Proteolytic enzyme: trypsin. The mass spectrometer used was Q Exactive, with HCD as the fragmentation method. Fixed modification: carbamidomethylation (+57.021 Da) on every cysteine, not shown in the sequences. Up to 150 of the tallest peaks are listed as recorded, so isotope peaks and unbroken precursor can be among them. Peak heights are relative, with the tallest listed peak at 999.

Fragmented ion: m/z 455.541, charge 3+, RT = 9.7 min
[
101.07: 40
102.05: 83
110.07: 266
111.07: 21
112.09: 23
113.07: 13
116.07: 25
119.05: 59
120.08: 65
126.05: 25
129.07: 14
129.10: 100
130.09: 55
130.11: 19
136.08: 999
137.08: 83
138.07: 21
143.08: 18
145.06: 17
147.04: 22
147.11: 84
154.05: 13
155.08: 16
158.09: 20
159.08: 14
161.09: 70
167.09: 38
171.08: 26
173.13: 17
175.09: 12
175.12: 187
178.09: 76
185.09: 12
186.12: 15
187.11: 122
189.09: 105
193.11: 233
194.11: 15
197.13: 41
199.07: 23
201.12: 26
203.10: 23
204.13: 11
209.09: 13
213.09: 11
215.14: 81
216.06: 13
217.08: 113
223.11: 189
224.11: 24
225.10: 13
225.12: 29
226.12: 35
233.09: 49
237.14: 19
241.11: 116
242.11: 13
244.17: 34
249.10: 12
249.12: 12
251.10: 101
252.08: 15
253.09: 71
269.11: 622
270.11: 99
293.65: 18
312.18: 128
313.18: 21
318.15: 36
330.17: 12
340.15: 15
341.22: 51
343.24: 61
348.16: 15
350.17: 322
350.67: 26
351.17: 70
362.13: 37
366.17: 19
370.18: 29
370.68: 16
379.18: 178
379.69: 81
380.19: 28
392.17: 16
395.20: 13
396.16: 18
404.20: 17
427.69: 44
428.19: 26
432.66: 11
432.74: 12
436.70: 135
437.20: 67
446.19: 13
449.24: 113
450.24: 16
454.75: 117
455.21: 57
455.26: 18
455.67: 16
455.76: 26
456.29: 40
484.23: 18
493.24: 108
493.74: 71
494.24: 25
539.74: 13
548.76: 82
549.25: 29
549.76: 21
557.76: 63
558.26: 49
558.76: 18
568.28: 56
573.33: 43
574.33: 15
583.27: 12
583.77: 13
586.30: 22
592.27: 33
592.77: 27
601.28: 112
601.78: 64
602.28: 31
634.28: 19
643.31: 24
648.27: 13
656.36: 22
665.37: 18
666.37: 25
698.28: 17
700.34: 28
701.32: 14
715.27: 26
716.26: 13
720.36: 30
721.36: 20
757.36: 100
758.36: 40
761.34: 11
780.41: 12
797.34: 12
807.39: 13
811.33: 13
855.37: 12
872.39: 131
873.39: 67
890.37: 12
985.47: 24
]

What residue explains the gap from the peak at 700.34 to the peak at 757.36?
They sit 57.02 apart, and that matches glycine (G) (residue mass 57.02).

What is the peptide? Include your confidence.
YSEIDGGGHHHR
Chance of being right: 99%
Next best: none

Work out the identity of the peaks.
- y1, 175.12
- y2, 312.18
- y3, 449.24
- y3^2, 225.12
- y4, 586.30
- y4^2, 293.65
- y5, 643.31
- y6, 700.34
- y7, 757.36
- y7^2, 379.18
- y8, 872.39
- y8^2, 436.70
- y9, 985.47
- y9^2, 493.24
- y10^2, 557.76
- y11^2, 601.28
- b2, 251.10
- y1-17, 158.09
- y4-18, 568.28
- y8-17, 855.37
- y8-18^2, 427.69
- y9-18^2, 484.23
- y10-18^2, 548.76
- y11-18^2, 592.27
- b2-18, 233.09
- b3-18, 362.13
- a2, 223.11
- int. SE-28, 189.09
- int. SE-18, 199.07
- int. SE, 217.08
- int. SEI, 330.17
- immonium E, 102.05
- immonium H, 110.07
- immonium R-17, 112.09
- immonium Y, 136.08
- immonium H+i, 111.07
- immonium Y+i, 137.08
- a2+i, 224.11
- y2+i, 313.18
- y7^2+i, 379.69
- y7^2+2i, 380.19
- y8-18^2+i, 428.19
- y8^2+i, 437.20
- y3+i, 450.24
- y9^2+i, 493.74
- y9^2+2i, 494.24
- y10-18^2+i, 549.25
- y10-18^2+2i, 549.76
- y10^2+i, 558.26
- y10^2+2i, 558.76
- y11-18^2+i, 592.77
- y11^2+i, 601.78
- y11^2+2i, 602.28
- y7+i, 758.36
- y8+i, 873.39

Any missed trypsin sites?
The peptide contains none.

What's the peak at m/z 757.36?
The peak at m/z 757.36 is assigned to y7, which represents the last 7 residues (GGGHHHR), charge 1+.

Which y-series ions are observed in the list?
y1, y2, y3, y4, y5, y6, y7, y8, y9, y10 and y11.

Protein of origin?
(thale cress) hypothetical protein (AT9943_LOCUS18061, A0A7G2F9N0, Arabidopsis thaliana), residues 243 to 254 (other genes whose proteins hold it: 2).